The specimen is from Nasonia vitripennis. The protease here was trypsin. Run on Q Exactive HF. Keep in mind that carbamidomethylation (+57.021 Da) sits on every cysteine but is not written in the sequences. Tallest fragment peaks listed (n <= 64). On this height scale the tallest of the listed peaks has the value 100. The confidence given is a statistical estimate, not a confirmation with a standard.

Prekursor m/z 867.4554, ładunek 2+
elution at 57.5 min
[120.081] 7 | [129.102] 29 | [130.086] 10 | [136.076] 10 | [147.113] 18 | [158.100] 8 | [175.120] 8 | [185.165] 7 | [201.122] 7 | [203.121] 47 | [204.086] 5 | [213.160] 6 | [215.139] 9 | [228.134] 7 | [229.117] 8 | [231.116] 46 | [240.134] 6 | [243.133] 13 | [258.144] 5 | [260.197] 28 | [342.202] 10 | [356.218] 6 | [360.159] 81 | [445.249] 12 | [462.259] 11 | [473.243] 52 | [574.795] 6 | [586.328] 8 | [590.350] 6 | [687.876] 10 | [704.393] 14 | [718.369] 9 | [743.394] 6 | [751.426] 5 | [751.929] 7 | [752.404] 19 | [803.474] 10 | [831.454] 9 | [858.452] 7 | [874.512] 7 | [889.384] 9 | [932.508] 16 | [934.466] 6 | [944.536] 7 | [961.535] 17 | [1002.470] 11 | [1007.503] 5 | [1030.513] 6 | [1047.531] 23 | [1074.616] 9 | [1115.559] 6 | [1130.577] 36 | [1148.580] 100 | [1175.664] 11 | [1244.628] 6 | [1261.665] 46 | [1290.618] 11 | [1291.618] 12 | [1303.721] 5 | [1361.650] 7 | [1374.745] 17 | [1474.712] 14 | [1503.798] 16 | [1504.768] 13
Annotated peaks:
147.11 → y1+ +K
260.20 → y2+ +L
462.26 → y4+ +SD
590.35 → y5+ +K
704.39 → y6+ +N
932.51 → y8+ +EV
1047.53 → y9+ +D
1148.58 → y10+ +T
574.80 → y10++
1261.67 → y11+ +I
1374.75 → y12+ +L
687.88 → y12++
1503.80 → y13+ +E
752.40 → y13++
231.12 → b2+ +MV
360.16 → b3+ +E
473.24 → b4+ +L
586.33 → b5+ +I
1030.51 → b9+
1474.71 → b13+
129.10 → y1-H2O+
130.09 → y1-NH3+
1130.58 → y10-H2O+
1244.63 → y11-NH3+
743.39 → y13-H2O++
203.12 → a2+
445.25 → a4+
858.45 → p-H2O++
201.12 → internal VE-CO
215.14 → internal IT
229.12 → internal VE
243.13 → internal EL
342.20 → internal VEL
356.22 → internal ELI
Putative peptide: MVELITDEVNKSDLK
Certainty: very strong, 99%
Chemical formula: C74H128N18O27S | Calculated monoisotopic mass: 1732.8917 Da | Organism: Nasonia vitripennis | Order not fixed by the main ion series: M1-V2, E8-V9, S12-D13